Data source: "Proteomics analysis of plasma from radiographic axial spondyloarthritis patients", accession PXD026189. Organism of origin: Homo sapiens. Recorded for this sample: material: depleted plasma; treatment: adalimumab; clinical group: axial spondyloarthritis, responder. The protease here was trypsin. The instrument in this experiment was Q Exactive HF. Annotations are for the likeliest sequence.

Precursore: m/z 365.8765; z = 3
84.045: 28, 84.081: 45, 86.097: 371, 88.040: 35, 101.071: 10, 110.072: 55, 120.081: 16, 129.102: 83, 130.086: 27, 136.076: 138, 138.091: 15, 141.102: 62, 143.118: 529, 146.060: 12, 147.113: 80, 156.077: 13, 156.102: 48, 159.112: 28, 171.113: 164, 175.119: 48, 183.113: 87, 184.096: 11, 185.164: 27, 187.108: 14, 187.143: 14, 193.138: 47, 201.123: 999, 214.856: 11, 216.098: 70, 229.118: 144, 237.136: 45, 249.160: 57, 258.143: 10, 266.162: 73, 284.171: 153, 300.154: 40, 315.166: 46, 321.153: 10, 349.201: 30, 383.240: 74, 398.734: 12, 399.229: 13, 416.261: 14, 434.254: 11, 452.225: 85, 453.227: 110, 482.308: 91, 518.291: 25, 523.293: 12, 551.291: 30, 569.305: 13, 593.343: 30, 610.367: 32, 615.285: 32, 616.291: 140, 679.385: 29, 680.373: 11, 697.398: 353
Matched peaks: Imm-Q-NH3 at 84.045; Imm-K-NH3 at 84.081; Imm-L/I at 86.097; a1 at 88.040; Imm-Q at 101.071; Imm-H at 110.072; y1-H2O at 129.102; y1-NH3 at 130.086; int AV-CO at 143.118; y1 at 147.113; int VS-CO at 159.112; int AV at 171.113; int VS at 187.108; a2 at 201.123; int SQ at 216.098; b2 at 229.118; int VH at 237.136; int AVS at 258.143; y2-H2O at 266.162; y2 at 284.171; b3 at 300.154; int VSQ at 315.166; y6²⁺ at 349.201; y3 at 383.240; y7²⁺ at 398.734; y8²⁺ at 434.254; y4 at 482.308; y5-NH3 at 593.343; y5 at 610.367; y6-H2O at 679.385; y6-NH3 at 680.373; y6 at 697.398
Peptide call: N(deam)LAVSQVVHK - high, 98%
PTMs: deamidation on N1
Molecular formula: C48H82N14O15
Monoisotopic mass: 1094.6084 Da
Mass error: -0.7 ppm
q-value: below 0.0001
Protein's organism: Homo sapiens
Neutral mass: 1094.608 Da
Residues whose order the peaks leave open: N1-L2